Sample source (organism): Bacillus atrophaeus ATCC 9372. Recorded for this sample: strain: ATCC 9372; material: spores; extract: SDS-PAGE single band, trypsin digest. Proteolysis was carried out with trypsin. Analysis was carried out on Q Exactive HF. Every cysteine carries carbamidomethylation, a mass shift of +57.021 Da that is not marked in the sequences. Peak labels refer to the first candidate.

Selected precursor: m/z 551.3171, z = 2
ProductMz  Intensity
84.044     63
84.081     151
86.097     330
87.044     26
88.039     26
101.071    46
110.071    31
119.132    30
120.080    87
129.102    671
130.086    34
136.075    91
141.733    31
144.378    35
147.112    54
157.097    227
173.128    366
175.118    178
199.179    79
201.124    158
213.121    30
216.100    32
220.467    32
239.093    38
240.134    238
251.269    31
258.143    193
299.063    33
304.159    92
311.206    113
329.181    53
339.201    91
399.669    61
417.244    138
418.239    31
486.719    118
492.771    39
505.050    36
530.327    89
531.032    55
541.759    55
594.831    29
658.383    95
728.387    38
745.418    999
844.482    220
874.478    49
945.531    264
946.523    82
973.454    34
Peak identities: y(1) +R 175.118; y(2) +E 304.159; y(3) +L 417.244; y(4) +L 530.327; y(5) +Q 658.383; y(6) +S 745.418; y(7) +V 844.482; y(8) +T 945.531; b(2) +GV 157.097; b(3) +T 258.143; y(6)-NH3 728.387; b(3)-H2O 240.134; b(4)-H2O 339.201; a(2) 129.102; internal-VT-CO 173.128; internal-VT 201.124; internal-SQL 329.181; imm E-H2O 84.044; imm L/I 86.097; imm Q 101.071
Sequence: GVTVSQLLER [99%]
Modifications: none | Formula: C47H84N14O16 | Calculated monoisotopic mass: 1100.6190 Da | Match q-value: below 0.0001 | Protein match: Nitroreductase domain-containing protein (BATR1942_19600, A0ABM5M415) | Protein positions: 46-55 | Protein's organism: Bacillus atrophaeus | Residues the ladder does not order: G1-V2